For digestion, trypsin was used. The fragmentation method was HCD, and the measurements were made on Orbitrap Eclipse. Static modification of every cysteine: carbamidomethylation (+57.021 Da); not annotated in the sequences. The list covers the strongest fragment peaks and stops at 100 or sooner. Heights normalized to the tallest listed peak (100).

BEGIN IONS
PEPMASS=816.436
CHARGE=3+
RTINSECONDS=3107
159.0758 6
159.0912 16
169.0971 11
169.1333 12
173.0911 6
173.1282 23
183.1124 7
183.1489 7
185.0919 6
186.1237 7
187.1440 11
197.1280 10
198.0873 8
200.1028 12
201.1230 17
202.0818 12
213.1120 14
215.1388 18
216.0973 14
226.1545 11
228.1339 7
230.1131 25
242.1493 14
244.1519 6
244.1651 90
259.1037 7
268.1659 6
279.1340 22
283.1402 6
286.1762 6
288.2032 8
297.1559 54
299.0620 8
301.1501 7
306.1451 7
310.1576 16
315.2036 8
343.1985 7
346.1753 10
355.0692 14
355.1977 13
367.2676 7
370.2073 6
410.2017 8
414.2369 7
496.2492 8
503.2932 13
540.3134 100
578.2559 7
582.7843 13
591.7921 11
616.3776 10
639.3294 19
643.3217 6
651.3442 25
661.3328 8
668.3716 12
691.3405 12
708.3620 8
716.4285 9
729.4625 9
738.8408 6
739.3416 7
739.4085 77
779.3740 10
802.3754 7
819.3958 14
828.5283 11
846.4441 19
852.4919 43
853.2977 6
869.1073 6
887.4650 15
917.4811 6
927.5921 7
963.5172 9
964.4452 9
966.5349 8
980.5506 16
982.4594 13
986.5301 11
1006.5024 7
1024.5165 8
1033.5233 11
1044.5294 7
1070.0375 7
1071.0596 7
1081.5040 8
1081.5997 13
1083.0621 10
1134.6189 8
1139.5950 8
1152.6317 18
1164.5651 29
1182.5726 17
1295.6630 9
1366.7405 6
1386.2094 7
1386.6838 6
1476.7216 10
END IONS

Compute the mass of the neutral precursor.
The m/z less the proton mass (1.00728), all multiplied by 3, is 2446.286 Da.

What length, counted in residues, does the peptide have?
The peptide is 23 residues long.

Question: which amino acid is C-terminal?
The residue is lysine (K).

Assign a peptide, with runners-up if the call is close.
1. SAFGSQLQYVTLATQIAQPAQPK, probability 99%

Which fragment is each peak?
540.3134	y5
244.1651	y2
739.4085	y7
297.1559	AQP internal
852.4919	y8
1164.5651	b11-H2O
230.1131	TQ internal
651.3442	y6-NH3
173.1282	VT-CO internal
1152.6317	y11
215.1388	TL internal
201.1230	VT internal
1182.5726	b11
980.5506	y9
819.3958	b8
216.0973	SQ internal
242.1493	QL internal
355.1977	y3-NH3
982.4594	b9
1081.5997	y10
200.1028	AQ internal
691.3405	b7
668.3716	y6
169.0971	PA internal
187.1440	TL-CO internal
226.1545	y2-H2O
197.1280	TL-H2O internal
963.5172	y9-NH3
1295.6630	b12
964.4452	b9-H2O
198.0873	SQ-H2O internal
1134.6189	y11-H2O
301.1501	ATQ internal
578.2559	b6
802.3754	b8-NH3
414.2369	LATQ internal
306.1451	b3
183.1124	VT-H2O internal
343.1985	TQI internal
268.1659	TLA-H2O internal
370.2073	y7(2+)
283.1402	ATQ-H2O internal
159.0758	b2
286.1762	TLA internal
173.0911	AT internal

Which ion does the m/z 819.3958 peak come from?
At m/z 819.3958: b8, corresponding to the first 8 residues (SAFGSQLQ), charge 1+.

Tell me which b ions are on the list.
b2, b3, b6, b7, b8, b9, b11 and b12.

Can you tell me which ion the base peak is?
Identity of m/z 540.3134: y5 - the last 5 residues (PAQPK), charge 1+.

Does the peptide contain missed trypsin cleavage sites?
No.